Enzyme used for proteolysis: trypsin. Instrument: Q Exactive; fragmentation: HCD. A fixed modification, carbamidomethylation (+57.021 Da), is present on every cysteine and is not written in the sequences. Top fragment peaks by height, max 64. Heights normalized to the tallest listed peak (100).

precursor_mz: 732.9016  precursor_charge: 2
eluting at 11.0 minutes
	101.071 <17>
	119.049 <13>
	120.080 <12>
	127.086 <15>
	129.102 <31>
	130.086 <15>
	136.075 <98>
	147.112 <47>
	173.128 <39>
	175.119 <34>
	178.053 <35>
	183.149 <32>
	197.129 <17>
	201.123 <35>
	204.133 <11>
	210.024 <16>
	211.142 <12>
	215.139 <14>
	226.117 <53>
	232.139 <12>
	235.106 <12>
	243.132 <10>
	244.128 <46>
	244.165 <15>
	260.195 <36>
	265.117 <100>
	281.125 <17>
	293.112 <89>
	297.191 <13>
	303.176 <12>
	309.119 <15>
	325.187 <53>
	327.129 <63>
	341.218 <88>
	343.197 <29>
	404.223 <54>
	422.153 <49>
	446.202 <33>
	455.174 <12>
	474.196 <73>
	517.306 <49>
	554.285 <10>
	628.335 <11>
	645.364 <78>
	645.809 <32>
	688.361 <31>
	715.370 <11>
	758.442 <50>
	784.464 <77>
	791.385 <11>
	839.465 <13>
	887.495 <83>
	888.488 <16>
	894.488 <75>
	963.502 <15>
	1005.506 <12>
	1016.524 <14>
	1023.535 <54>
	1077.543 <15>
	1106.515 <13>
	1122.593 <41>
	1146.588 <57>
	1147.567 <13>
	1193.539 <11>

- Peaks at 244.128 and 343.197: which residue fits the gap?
  They sit 99.069 apart, and that matches valine (V) (residue mass 99.068).

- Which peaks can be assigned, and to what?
  y1-H2O 129.102
y1-NH3 130.086
y1 147.112
b3-H2O 226.117
b3 244.128
y2 244.165
b4-H2O 325.187
y3 341.218
b4 343.197
y8 894.488
y9-H2O 1005.506
y9 1023.535
y10 1122.593

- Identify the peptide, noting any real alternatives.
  {"AATVVEPVVEEPPK": "99%"}

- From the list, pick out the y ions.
  y1, y2, y3, y8, y9 and y10.

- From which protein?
  Nucleolar GTP-binding protein 2 (DDB_G0280289, Q54VK1, Dictyostelium discoideum), residues 824 to 837.

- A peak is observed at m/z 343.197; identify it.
  The signal at m/z 343.197 is annotated b4: the first 4 residues (AATV), charge 1+.

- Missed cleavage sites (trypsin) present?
  No, none.